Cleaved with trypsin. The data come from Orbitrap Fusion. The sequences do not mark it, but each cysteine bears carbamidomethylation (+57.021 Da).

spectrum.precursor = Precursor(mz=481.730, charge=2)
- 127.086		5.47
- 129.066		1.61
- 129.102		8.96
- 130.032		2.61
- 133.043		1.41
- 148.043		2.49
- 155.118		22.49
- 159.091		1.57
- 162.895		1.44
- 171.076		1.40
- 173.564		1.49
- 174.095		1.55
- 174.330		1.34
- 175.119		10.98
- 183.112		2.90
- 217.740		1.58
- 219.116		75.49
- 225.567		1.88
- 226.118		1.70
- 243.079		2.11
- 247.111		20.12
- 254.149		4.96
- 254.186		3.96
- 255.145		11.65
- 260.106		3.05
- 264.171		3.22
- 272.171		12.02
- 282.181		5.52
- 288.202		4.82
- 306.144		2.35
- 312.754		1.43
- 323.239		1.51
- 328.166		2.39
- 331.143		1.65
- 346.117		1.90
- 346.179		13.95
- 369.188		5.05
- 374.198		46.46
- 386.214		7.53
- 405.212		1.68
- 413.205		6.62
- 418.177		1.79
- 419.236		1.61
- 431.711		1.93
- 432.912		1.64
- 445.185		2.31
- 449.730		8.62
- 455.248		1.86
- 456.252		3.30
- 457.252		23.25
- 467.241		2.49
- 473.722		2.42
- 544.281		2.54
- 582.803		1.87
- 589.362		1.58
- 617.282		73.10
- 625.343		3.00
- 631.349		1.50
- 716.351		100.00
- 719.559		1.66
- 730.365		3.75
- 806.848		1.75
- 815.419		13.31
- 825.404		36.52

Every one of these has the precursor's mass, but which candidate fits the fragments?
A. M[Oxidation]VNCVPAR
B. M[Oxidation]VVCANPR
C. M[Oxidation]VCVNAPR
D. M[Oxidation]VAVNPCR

B = M[Oxidation]VVCANPR.

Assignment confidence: very high
Fragment assignments:
175.119  y1
272.171  y2
386.214  y3
457.252  y4
617.282  y5
716.351  y6
815.419  y7
247.111  b2
346.179  b3
255.145  y2-17
369.188  y3-17
183.112  b2-64
282.181  b3-64
328.166  b3-18
219.116  a2
449.730  p-64^2
260.106  int VC
331.143  int VCA
346.117  int CAN
445.185  int VCAN
133.043  Imm-C(cam)